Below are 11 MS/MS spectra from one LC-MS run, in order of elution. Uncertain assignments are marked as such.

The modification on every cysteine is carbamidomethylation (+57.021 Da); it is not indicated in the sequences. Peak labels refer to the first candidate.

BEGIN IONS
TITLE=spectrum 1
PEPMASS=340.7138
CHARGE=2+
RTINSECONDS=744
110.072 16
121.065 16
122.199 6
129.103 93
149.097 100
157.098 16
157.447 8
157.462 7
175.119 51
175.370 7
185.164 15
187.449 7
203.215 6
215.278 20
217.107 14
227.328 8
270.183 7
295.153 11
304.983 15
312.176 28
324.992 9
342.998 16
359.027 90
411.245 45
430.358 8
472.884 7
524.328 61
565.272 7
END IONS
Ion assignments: nothing assigned
Interpretation: unknown
Precursor neutral mass: 679.413 Da

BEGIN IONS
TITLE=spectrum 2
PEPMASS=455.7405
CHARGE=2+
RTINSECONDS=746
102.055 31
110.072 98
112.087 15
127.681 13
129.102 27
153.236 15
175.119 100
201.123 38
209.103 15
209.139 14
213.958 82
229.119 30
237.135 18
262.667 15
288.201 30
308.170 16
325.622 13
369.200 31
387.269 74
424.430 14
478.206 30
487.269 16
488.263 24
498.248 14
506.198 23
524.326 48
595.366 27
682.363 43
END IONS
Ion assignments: 175.119 = y1 +R; 288.201 = y2 +I; 387.269 = y3 +V; 524.326 = y4 +H; 262.667 = y4^2+; 595.366 = y5 +A; 506.198 = b5-H2O; 102.055 = a1; 209.103 = int. AH; 209.139 = int. HV-CO; 237.135 = int. HV; 308.170 = int. AHV; 110.072 = immonium H; 112.087 = immonium R-NH3
Interpretation: EGEAHVIR [90%]
Chemical formula: C38H63N13O13; Precursor neutral mass: 909.466 Da; Stretches of unproven order: E1-E3

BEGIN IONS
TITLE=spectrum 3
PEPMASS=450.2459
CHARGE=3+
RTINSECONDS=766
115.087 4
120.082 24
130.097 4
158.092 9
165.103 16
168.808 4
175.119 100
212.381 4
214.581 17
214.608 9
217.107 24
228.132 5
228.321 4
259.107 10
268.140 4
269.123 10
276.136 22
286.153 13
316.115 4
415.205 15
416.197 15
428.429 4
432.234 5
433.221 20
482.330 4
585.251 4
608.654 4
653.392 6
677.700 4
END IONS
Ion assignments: nothing assigned
Interpretation: no reliable match
Precursor neutral mass: 1347.716 Da

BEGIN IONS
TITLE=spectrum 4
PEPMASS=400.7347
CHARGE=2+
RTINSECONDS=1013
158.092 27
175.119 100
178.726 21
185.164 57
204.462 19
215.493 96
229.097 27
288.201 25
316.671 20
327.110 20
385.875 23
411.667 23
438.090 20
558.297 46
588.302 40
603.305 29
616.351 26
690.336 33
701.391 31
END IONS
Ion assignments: nothing assigned
Interpretation: no confident match
Precursor neutral mass: 799.455 Da

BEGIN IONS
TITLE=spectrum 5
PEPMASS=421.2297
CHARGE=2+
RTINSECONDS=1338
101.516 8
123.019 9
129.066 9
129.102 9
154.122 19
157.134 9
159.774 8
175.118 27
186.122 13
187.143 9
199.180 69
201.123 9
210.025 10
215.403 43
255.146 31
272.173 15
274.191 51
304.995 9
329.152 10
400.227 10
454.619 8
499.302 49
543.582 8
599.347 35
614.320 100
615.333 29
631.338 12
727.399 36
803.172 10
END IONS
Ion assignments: 175.118 = y1 +R; 274.191 = y2 +V; 599.347 = y5 +PLD; 129.066 = b2 +AG
Interpretation: AGNPLDVR [75%]
Precursor neutral mass: 840.445 Da

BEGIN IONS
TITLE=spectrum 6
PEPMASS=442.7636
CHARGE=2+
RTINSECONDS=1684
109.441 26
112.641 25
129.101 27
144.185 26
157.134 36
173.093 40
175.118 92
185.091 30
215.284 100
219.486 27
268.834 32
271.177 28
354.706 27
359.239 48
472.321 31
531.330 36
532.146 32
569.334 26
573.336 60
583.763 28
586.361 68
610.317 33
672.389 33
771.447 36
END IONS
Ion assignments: 175.118 = y1 +R; 359.239 = y3 +IA; 472.321 = y4 +I; 771.447 = y7 +DSP
Interpretation: LDSPIIAR [70%]
Precursor neutral mass: 883.513 Da

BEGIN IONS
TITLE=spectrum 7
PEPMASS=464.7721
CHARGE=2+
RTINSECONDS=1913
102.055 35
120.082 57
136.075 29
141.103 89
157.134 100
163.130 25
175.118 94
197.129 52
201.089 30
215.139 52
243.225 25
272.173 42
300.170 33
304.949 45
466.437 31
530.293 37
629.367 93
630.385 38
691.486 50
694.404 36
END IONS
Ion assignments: nothing assigned
Interpretation: no reliable match
Precursor neutral mass: 927.530 Da

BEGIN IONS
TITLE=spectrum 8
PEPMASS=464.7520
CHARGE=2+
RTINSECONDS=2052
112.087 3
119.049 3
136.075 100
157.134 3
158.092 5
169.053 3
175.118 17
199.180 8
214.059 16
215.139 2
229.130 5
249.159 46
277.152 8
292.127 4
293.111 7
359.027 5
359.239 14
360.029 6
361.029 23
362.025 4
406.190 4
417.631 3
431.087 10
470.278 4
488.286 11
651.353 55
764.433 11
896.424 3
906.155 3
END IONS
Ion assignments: nothing assigned
Interpretation: unidentified
Precursor neutral mass: 927.489 Da

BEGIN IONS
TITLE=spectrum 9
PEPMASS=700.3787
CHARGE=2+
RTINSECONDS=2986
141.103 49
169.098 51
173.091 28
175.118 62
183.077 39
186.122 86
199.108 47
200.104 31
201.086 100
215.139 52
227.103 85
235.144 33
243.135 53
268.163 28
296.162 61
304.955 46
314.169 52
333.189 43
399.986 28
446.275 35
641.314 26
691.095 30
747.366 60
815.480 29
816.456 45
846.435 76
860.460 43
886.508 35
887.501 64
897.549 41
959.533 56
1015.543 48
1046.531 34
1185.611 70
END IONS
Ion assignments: nothing assigned
Interpretation: no reliable match
Precursor neutral mass: 1398.743 Da

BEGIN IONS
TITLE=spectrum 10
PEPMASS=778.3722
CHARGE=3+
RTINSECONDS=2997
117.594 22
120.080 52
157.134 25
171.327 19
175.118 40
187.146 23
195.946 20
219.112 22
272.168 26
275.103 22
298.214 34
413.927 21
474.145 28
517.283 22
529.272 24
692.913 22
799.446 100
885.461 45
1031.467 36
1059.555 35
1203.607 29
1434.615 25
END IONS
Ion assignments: nothing assigned
Interpretation: unknown
Precursor neutral mass: 2332.095 Da

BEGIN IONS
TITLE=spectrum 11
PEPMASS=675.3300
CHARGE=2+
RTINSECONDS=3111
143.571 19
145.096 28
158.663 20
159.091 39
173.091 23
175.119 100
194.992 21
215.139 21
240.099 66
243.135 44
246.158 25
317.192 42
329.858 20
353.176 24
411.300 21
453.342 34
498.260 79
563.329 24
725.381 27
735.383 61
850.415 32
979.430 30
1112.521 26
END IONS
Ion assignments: nothing assigned
Interpretation: none found
Precursor neutral mass: 1348.645 Da

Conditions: The material is from Mycobacterium tuberculosis. Proteogenomic and multi-omics characterisation of Mycobacterium tuberculosis strain RUS_B0, a representative of the Beijing B0/W148 cluster, compared with reference strain H37Rv. Label-free proteomics of cultured cells was combined with genome and RNA-seq data to find expression differences, correct gene start sites and identify new genes; the H37Rv proteome came from a separate dataset. Digested with trypsin. Instrument = Q Exactive.